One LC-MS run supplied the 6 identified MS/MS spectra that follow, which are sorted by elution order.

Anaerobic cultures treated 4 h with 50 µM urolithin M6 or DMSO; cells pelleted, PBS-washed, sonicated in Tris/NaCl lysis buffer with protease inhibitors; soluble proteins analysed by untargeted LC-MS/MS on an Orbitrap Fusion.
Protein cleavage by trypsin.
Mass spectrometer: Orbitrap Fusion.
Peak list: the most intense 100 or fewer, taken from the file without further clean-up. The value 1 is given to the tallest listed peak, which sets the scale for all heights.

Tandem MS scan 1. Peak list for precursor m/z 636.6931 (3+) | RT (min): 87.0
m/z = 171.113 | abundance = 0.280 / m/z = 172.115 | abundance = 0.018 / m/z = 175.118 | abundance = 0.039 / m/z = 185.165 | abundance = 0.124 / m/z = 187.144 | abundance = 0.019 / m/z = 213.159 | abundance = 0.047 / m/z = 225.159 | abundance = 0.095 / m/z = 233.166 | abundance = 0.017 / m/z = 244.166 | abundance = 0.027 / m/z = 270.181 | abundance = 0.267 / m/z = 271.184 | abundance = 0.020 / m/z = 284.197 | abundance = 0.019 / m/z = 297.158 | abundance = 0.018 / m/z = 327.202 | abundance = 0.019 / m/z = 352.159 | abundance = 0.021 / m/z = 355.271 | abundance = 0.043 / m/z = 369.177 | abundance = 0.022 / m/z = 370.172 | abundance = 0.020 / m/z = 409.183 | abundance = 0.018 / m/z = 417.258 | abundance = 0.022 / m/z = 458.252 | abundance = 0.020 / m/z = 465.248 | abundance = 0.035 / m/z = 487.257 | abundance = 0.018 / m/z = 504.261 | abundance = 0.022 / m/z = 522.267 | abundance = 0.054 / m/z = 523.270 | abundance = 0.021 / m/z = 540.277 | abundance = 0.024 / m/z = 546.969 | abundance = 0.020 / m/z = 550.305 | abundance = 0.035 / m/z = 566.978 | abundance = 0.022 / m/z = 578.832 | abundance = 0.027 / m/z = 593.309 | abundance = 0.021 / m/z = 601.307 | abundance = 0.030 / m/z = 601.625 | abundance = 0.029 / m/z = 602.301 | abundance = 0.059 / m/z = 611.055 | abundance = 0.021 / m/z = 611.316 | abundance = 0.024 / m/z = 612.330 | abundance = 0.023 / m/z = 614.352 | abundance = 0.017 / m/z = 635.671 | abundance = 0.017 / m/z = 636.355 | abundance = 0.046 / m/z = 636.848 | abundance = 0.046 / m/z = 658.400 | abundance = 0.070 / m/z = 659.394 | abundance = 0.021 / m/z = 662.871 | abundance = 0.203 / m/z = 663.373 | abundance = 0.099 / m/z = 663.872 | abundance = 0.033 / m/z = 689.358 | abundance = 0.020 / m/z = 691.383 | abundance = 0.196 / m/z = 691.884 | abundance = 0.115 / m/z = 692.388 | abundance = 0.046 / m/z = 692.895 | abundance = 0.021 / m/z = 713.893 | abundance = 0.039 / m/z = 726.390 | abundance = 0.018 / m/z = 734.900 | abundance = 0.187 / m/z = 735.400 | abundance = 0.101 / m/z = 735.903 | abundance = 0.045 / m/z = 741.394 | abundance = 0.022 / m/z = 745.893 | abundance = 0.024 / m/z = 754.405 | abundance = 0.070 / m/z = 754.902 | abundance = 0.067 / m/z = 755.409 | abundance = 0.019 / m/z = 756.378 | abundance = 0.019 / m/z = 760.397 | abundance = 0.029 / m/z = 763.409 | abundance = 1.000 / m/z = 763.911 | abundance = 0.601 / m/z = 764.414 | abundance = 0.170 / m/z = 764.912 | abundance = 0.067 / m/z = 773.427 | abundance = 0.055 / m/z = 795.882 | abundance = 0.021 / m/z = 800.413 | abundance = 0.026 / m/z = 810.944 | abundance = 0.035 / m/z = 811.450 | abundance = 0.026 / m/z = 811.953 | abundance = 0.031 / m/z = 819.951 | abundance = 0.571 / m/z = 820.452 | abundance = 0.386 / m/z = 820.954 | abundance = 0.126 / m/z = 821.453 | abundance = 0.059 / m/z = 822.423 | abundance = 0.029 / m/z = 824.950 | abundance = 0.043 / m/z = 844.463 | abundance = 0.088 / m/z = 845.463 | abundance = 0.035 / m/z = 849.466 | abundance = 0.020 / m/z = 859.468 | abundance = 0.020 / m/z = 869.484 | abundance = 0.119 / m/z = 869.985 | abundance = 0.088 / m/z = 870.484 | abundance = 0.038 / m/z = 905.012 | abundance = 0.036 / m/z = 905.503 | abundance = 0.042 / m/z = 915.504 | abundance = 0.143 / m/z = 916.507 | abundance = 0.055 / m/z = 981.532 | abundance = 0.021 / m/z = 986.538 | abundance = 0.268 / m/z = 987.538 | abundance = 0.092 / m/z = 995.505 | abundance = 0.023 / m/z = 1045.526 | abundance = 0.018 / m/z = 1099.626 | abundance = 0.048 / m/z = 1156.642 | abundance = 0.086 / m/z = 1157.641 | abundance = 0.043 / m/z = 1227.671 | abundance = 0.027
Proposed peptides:
#1 VAVIGSGPAGLAAADQLNKR 99%
Labelled peaks: 171.113 -> b2; 172.115 -> b2 13C; 175.118 -> y1; 185.165 -> VI-CO internal; 213.159 -> VI internal; 270.181 -> b3; 271.184 -> b3 13C; 284.197 -> AVI internal; 327.202 -> LAAA internal; 417.258 -> y3; 458.252 -> y8^2+; 546.969 -> y17^3+; 578.832 -> y11^2+; 614.352 -> y12^2+; 658.400 -> y5; 662.871 -> y13^2+; 663.373 -> y13^2+ 13C; 663.872 -> y13^2+ 13C2; 691.383 -> y14^2+; 691.884 -> y14^2+ 13C; 692.388 -> y14^2+ 13C2; 692.895 -> y14^2+ 13C3; 726.390 -> y15-NH3^2+; 734.900 -> y15^2+; 735.400 -> y15^2+ 13C; 735.903 -> y15^2+ 13C2; 754.405 -> y16-H2O^2+; 754.902 -> y16-H2O^2+ 13C; 755.409 -> y16-H2O^2+ 13C2; 763.409 -> y16^2+; 763.911 -> y16^2+ 13C; 764.414 -> y16^2+ 13C2; 764.912 -> y16^2+ 13C3; 773.427 -> y6; 810.944 -> y17-H2O^2+; 811.450 -> y17-H2O^2+ 13C; 811.953 -> y17-H2O^2+ 13C2; 819.951 -> y17^2+; 820.452 -> y17^2+ 13C; 820.954 -> y17^2+ 13C2; 821.453 -> y17^2+ 13C3; 844.463 -> y7; 845.463 -> y7 13C; 869.484 -> y18^2+; 869.985 -> y18^2+ 13C; 870.484 -> y18^2+ 13C2; 905.012 -> y19^2+; 915.504 -> y8; 916.507 -> y8 13C; 986.538 -> y9; 987.538 -> y9 13C; 1099.626 -> y10; 1156.642 -> y11; 1157.641 -> y11 13C; 1227.671 -> y12

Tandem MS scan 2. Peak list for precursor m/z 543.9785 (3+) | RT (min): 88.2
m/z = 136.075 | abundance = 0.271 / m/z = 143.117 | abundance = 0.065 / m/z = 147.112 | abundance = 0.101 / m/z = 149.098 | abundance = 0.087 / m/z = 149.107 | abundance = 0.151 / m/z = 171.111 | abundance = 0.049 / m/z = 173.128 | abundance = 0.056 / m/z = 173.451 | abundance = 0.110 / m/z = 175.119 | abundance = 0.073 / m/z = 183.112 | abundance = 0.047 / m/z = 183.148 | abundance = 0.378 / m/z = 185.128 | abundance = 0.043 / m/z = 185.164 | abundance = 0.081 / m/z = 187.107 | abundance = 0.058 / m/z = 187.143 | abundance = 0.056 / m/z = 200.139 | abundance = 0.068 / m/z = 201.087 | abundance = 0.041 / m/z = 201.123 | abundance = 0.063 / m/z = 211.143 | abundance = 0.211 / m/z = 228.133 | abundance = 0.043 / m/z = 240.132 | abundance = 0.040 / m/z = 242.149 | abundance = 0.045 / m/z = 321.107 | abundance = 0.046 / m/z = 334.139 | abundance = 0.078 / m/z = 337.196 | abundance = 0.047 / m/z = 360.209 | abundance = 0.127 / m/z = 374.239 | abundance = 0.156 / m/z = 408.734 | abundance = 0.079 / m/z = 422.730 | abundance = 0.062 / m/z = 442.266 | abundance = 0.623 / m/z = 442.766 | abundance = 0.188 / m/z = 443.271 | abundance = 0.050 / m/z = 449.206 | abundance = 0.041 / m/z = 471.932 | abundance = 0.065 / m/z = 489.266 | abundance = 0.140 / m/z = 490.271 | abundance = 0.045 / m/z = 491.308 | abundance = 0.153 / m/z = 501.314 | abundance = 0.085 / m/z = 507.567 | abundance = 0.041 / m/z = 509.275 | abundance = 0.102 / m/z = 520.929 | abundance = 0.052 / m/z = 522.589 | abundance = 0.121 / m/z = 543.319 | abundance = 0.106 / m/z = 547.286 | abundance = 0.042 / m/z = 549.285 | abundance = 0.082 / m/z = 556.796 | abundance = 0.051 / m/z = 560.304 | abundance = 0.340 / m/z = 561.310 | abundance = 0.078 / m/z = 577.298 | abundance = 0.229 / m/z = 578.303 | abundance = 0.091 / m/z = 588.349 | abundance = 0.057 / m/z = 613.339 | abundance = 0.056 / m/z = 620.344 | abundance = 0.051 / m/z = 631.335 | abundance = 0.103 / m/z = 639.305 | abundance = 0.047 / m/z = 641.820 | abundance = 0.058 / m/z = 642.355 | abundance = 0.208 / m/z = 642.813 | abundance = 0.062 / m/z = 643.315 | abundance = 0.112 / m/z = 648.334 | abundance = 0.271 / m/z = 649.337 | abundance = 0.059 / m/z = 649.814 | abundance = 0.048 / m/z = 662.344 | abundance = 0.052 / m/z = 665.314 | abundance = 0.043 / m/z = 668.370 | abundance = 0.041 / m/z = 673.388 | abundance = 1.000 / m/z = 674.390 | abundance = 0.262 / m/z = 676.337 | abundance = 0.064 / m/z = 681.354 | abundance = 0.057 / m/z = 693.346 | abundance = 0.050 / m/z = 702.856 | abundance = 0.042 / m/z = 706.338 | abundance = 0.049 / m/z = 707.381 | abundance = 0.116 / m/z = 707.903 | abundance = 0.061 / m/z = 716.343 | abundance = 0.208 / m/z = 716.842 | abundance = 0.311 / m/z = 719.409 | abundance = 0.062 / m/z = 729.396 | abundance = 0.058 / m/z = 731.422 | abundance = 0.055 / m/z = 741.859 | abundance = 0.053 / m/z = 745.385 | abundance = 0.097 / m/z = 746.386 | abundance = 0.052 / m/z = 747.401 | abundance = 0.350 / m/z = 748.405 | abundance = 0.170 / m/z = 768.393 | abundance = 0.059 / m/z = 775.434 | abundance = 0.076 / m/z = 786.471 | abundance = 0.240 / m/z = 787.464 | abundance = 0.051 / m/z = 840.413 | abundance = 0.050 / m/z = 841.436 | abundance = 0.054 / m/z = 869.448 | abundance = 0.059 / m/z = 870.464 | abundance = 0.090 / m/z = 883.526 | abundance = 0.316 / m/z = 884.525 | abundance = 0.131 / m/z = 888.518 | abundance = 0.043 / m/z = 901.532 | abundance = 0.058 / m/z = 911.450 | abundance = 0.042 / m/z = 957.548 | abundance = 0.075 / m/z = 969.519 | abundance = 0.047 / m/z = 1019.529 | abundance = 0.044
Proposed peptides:
#1 VAKEYGVPIIADGGIK 99%
Labelled peaks: 136.075 -> immonium Y; 143.117 -> a2; 147.112 -> y1; 171.111 -> b2; 183.148 -> PI-CO internal; 185.128 -> IA internal; 200.139 -> AK internal; 211.143 -> PI internal; 228.133 -> GGI internal; 337.196 -> y7^2+; 374.239 -> y4; 422.730 -> b8^2+; 442.266 -> y9^2+; 442.766 -> y9^2+ 13C; 443.271 -> y9^2+ 13C2; 449.206 -> EYGV internal; 489.266 -> y5; 490.271 -> y5 13C; 560.304 -> y6; 561.310 -> y6 13C; 648.334 -> b6; 649.337 -> b6 13C; 673.388 -> y7; 674.390 -> y7 13C; 719.409 -> a7; 729.396 -> b7-H2O; 747.401 -> b7; 748.405 -> b7 13C; 786.471 -> y8; 883.526 -> y9; 884.525 -> y9 13C; 957.548 -> b9

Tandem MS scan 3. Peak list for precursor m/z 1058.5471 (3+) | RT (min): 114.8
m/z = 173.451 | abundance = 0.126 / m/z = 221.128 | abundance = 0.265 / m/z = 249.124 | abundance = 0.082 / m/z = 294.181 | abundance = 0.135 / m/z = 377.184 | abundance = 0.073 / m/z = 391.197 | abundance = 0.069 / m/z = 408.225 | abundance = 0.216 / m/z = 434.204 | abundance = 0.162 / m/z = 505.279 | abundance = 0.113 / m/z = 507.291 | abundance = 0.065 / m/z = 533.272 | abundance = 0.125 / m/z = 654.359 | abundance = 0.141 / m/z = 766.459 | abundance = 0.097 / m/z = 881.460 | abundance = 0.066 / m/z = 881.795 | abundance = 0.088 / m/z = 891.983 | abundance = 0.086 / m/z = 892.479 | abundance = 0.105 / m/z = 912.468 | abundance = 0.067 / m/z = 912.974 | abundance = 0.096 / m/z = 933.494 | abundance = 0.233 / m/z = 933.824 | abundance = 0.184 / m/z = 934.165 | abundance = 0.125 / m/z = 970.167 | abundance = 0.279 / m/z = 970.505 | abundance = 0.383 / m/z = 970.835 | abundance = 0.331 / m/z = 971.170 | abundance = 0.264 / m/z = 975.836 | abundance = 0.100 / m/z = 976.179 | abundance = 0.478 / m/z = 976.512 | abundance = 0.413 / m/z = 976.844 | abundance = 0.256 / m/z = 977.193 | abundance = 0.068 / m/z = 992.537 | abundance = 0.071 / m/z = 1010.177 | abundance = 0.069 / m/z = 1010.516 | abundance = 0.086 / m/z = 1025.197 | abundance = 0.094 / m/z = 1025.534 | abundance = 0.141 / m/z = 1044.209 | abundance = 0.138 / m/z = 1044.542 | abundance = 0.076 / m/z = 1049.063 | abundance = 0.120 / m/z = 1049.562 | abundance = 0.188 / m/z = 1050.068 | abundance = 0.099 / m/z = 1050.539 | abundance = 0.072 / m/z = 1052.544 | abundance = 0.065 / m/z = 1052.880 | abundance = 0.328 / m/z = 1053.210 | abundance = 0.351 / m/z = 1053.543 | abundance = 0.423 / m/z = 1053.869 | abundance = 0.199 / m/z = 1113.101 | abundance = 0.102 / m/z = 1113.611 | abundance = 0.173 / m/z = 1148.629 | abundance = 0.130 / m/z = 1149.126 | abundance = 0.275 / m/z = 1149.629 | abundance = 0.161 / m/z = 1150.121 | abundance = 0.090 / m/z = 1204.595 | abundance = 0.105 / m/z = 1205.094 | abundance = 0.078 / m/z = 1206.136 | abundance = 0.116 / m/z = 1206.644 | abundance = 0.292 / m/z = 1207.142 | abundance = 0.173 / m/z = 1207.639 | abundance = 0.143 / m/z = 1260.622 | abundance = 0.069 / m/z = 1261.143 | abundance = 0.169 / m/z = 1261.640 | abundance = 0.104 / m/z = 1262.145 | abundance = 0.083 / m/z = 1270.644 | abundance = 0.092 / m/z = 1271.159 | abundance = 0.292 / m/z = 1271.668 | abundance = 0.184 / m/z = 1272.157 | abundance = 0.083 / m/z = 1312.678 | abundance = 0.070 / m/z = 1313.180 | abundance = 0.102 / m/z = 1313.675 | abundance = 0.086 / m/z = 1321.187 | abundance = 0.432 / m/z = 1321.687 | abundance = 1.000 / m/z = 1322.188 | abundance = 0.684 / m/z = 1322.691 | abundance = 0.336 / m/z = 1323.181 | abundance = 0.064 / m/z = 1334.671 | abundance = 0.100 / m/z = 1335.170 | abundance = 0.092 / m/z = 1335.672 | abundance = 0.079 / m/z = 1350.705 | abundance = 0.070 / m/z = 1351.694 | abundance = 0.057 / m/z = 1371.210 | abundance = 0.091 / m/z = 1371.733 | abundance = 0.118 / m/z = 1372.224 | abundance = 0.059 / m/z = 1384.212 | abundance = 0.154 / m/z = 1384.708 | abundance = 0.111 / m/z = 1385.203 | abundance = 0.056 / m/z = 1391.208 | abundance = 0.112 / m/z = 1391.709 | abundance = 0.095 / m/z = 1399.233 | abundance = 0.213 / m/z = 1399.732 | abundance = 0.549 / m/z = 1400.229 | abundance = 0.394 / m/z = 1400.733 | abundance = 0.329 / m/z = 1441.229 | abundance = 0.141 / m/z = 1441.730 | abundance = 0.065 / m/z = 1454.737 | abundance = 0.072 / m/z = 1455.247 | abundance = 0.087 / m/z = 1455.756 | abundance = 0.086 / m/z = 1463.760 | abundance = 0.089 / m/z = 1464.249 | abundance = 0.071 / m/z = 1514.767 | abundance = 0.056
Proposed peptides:
#1 TFQGVTEDAKNTVYLRPETAQGIFVNFK 99%
Labelled peaks: 221.128 -> a2; 249.124 -> b2; 294.181 -> y2; 377.184 -> b3; 391.197 -> y3-NH3; 408.225 -> y3; 434.204 -> b4; 505.279 -> a5; 507.291 -> y4; 533.272 -> b5; 654.359 -> y5; 891.983 -> y15^2+; 892.479 -> y15^2+ 13C; 912.468 -> b16^2+; 912.974 -> b16^2+ 13C; 975.836 -> y26^3+; 1049.063 -> y18^2+; 1049.562 -> y18^2+ 13C; 1050.068 -> y18^2+ 13C2; 1052.544 -> precursor-H2O^3+; 1052.880 -> precursor-NH3^3+; 1053.210 -> precursor-NH3^3+ 13C; 1053.543 -> precursor-NH3^3+ 13C2; 1053.869 -> precursor-NH3^3+ 13C3; 1113.101 -> y19^2+; 1113.611 -> y19^2+ 13C; 1148.629 -> y20^2+; 1149.126 -> y20^2+ 13C; 1149.629 -> y20^2+ 13C2; 1150.121 -> y20^2+ 13C3; 1206.136 -> y21^2+; 1206.644 -> y21^2+ 13C; 1207.142 -> y21^2+ 13C2; 1207.639 -> y21^2+ 13C3; 1260.622 -> b23^2+; 1270.644 -> y22^2+; 1312.678 -> y23-NH3^2+; 1313.180 -> y23-NH3^2+ 13C; 1313.675 -> y23-NH3^2+ 13C2; 1321.187 -> y23^2+; 1321.687 -> y23^2+ 13C; 1322.188 -> y23^2+ 13C2; 1322.691 -> y23^2+ 13C3; 1350.705 -> y12; 1399.233 -> y25^2+; 1399.732 -> y25^2+ 13C; 1400.229 -> y25^2+ 13C2; 1400.733 -> y25^2+ 13C3; 1454.737 -> y26-NH3^2+; 1455.247 -> y26-NH3^2+ 13C; 1455.756 -> y26-NH3^2+ 13C2

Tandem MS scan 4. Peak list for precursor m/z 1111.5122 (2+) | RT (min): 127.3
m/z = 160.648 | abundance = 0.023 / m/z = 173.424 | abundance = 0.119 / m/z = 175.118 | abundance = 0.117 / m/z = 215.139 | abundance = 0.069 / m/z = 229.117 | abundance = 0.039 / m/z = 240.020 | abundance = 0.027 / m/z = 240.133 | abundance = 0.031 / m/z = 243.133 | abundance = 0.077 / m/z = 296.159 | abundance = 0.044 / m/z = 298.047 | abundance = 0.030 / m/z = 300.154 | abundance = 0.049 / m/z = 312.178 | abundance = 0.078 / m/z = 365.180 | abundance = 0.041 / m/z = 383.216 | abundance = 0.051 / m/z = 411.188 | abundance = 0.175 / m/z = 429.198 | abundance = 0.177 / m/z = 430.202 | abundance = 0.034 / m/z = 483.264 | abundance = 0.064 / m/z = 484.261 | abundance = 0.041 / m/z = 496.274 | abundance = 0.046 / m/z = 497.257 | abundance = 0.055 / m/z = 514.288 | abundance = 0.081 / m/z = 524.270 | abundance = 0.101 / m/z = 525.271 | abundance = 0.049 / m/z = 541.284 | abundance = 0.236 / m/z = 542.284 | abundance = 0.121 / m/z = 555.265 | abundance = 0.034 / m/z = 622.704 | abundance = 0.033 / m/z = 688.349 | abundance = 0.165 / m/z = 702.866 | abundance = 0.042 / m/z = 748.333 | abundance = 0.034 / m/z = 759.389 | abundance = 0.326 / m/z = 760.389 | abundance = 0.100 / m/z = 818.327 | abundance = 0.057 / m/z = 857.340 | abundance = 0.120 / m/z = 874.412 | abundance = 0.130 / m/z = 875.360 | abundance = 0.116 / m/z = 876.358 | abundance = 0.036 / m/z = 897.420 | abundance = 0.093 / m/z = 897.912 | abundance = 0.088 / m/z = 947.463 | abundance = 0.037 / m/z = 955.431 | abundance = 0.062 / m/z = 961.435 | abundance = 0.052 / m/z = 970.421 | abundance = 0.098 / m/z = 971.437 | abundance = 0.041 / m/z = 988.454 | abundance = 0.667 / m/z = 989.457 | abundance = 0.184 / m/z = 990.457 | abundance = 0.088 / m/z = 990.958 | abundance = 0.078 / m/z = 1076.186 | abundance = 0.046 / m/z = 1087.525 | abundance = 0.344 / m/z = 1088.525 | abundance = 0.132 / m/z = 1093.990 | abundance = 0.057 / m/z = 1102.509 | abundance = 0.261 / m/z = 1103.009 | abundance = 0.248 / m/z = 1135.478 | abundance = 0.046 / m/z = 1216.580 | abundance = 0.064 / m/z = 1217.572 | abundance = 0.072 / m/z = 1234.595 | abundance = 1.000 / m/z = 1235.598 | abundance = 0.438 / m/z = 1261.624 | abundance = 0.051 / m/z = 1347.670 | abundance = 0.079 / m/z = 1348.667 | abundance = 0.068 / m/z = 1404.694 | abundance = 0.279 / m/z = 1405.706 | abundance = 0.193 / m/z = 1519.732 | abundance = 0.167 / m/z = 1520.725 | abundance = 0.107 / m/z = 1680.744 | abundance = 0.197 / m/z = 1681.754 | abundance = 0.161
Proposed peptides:
#1 ELADLC[+58.0055]DGIFVNDAFGTAHR 90%
Labelled peaks: 175.118 -> y1; 215.139 -> a2; 229.117 -> DL internal; 243.133 -> b2; 296.159 -> b3-H2O; 300.154 -> LAD internal; 312.178 -> y2; 383.216 -> y3; 411.188 -> b4-H2O; 429.198 -> b4; 430.202 -> b4 13C; 484.261 -> y4; 524.270 -> b5-H2O; 525.271 -> b5-H2O 13C; 541.284 -> y5; 542.284 -> y5 13C; 688.349 -> y6; 702.866 -> y13^2+; 759.389 -> y7; 760.389 -> y7 13C; 818.327 -> b7; 857.340 -> b8-H2O; 874.412 -> y8; 875.360 -> b8; 876.358 -> b8 13C; 897.420 -> y16^2+; 970.421 -> b9-H2O; 971.437 -> y9-NH3; 988.454 -> y9; 989.457 -> y9 13C; 990.457 -> y9 13C2; 1087.525 -> y10; 1088.525 -> y10 13C; 1102.509 -> precursor-H2O^2+; 1103.009 -> precursor-H2O^2+ 13C; 1135.478 -> b10; 1216.580 -> y11-H2O; 1217.572 -> y11-NH3; 1234.595 -> y11; 1235.598 -> y11 13C; 1347.670 -> y12; 1348.667 -> y12 13C; 1404.694 -> y13; 1405.706 -> y13 13C; 1519.732 -> y14; 1520.725 -> y14 13C; 1680.744 -> y15; 1681.754 -> y15 13C

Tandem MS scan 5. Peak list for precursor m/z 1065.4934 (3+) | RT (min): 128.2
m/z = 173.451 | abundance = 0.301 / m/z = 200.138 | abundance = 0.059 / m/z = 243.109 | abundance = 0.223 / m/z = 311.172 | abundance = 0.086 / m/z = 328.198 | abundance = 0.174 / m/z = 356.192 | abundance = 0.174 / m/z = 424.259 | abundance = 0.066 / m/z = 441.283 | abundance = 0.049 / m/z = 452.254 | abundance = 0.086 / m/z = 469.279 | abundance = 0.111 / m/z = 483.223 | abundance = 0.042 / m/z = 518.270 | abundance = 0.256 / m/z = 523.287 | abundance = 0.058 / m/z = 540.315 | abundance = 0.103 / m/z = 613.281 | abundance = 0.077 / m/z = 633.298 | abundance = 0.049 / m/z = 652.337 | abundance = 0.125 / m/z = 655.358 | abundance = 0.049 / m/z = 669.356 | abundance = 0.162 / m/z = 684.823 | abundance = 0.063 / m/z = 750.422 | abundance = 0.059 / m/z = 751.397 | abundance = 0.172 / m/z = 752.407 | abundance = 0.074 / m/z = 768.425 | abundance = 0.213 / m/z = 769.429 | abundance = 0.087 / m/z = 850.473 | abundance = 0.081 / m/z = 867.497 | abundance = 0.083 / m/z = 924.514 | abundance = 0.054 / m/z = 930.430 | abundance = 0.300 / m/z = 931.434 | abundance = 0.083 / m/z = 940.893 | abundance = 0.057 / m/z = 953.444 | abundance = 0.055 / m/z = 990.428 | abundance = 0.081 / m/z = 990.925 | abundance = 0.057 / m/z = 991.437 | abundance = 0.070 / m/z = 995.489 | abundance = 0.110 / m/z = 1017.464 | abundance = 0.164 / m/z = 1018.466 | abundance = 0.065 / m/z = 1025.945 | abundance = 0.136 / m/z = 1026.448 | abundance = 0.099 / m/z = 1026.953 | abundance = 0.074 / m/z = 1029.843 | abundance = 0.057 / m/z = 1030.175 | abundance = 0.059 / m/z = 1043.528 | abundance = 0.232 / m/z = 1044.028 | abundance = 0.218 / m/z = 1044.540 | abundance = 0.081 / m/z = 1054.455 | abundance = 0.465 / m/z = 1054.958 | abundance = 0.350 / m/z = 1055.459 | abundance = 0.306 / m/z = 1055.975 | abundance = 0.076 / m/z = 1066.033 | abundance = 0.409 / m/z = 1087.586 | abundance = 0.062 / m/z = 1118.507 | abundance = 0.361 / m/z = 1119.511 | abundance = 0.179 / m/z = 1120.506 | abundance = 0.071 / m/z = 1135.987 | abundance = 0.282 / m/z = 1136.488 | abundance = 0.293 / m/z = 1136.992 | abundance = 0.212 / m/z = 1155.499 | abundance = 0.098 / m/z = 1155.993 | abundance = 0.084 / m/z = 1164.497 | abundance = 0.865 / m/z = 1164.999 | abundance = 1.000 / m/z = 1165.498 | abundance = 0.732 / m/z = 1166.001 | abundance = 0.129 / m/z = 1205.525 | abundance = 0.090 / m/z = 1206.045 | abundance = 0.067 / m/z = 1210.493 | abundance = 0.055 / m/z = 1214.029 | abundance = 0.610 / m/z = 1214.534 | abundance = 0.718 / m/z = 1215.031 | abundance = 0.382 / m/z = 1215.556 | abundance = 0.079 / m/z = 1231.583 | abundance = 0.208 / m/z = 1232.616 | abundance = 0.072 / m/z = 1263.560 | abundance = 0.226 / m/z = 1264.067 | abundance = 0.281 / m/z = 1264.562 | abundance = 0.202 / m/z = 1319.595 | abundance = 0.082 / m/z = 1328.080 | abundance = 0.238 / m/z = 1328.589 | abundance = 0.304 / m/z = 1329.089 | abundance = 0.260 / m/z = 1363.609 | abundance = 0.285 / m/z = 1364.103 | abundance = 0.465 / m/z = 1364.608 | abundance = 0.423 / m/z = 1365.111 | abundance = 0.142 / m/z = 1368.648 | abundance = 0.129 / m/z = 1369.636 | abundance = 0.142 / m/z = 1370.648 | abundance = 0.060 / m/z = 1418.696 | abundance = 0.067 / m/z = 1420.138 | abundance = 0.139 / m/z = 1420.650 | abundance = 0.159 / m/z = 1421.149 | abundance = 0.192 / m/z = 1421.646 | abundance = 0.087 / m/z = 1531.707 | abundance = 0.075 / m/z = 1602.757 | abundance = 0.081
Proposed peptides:
#1 GANILAEVVGYGATC[+58.0055]DAYHITSPAEDGSGAAR 90%
Taxon: Enterocloster citroniae
Labelled peaks: 243.109 -> b3; 328.198 -> a4; 356.192 -> b4; 441.283 -> a5; 452.254 -> b5-NH3; 469.279 -> b5; 518.270 -> y6; 523.287 -> b6-NH3; 540.315 -> b6; 633.298 -> y7; 652.337 -> b7-NH3; 669.356 -> b7; 684.823 -> y14^2+; 750.422 -> b8-H2O; 751.397 -> b8-NH3; 752.407 -> b8-NH3 13C; 768.425 -> b8; 769.429 -> b8 13C; 850.473 -> b9-NH3; 867.497 -> b9; 924.514 -> b10; 930.430 -> y10; 931.434 -> y10 13C; 990.428 -> y19^2+; 990.925 -> y19^2+ 13C; 1017.464 -> y11; 1018.466 -> y11 13C; 1025.945 -> y20^2+; 1026.448 -> y20^2+ 13C; 1026.953 -> y20^2+ 13C2; 1054.455 -> y21^2+; 1054.958 -> y21^2+ 13C; 1055.459 -> y21^2+ 13C2; 1087.586 -> b11; 1118.507 -> y12; 1119.511 -> y12 13C; 1120.506 -> y12 13C2; 1135.987 -> y22^2+; 1136.488 -> y22^2+ 13C; 1136.992 -> y22^2+ 13C2; 1155.499 -> y23-H2O^2+; 1155.993 -> y23-H2O^2+ 13C; 1164.497 -> y23^2+; 1164.999 -> y23^2+ 13C; 1165.498 -> y23^2+ 13C2; 1166.001 -> y23^2+ 13C3; 1205.525 -> y24-NH3^2+; 1214.029 -> y24^2+; 1214.534 -> y24^2+ 13C; 1215.031 -> y24^2+ 13C2; 1231.583 -> y13; 1263.560 -> y25^2+; 1264.067 -> y25^2+ 13C; 1264.562 -> y25^2+ 13C2; 1319.595 -> y26-NH3^2+; 1328.080 -> y26^2+; 1328.589 -> y26^2+ 13C; 1329.089 -> y26^2+ 13C2; 1363.609 -> y27^2+; 1364.103 -> y27^2+ 13C; 1364.608 -> y27^2+ 13C2; 1365.111 -> y27^2+ 13C3; 1368.648 -> y14; 1420.138 -> y28^2+; 1420.650 -> y28^2+ 13C; 1421.149 -> y28^2+ 13C2; 1421.646 -> y28^2+ 13C3; 1531.707 -> y15; 1602.757 -> y16

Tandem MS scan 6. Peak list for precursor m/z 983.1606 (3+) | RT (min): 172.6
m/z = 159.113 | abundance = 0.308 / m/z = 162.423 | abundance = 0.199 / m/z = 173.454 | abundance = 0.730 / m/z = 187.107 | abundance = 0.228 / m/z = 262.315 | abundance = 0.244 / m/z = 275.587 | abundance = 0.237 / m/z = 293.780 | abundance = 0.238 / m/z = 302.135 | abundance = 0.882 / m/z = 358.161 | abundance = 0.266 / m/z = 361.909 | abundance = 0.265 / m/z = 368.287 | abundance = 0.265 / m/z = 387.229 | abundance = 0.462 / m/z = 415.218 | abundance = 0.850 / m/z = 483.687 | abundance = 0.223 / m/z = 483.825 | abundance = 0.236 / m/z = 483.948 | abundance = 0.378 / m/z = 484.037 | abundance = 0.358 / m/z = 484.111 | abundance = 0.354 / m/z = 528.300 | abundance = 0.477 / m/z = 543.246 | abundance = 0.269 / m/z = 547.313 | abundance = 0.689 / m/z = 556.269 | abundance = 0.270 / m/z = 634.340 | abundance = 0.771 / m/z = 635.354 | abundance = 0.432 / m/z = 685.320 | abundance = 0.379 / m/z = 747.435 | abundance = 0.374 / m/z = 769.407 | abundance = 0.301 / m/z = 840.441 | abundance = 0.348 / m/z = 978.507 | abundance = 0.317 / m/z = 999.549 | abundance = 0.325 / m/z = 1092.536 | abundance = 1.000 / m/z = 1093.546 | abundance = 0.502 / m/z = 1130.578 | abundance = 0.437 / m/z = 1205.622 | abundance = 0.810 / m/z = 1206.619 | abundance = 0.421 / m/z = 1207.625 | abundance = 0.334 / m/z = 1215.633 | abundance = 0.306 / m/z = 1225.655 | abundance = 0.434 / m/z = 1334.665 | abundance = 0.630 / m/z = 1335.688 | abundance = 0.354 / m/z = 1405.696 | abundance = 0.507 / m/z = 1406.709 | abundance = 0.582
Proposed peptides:
#1 SVDIITSAAAEAAAEAAAEIDETISGTIEK 90%
Taxon: Enterocloster hominis
Labelled peaks: 159.113 -> a2; 187.107 -> b2; 302.135 -> b3; 358.161 -> EID internal; 415.218 -> b4; 528.300 -> b5; 547.313 -> y5; 634.340 -> y6; 747.435 -> y7; 769.407 -> b8-H2O; 840.441 -> b9-H2O; 1092.536 -> y10; 1093.546 -> y10 13C; 1205.622 -> y11; 1206.619 -> y11 13C; 1207.625 -> y11 13C2; 1334.665 -> y12; 1405.696 -> y13; 1406.709 -> y13 13C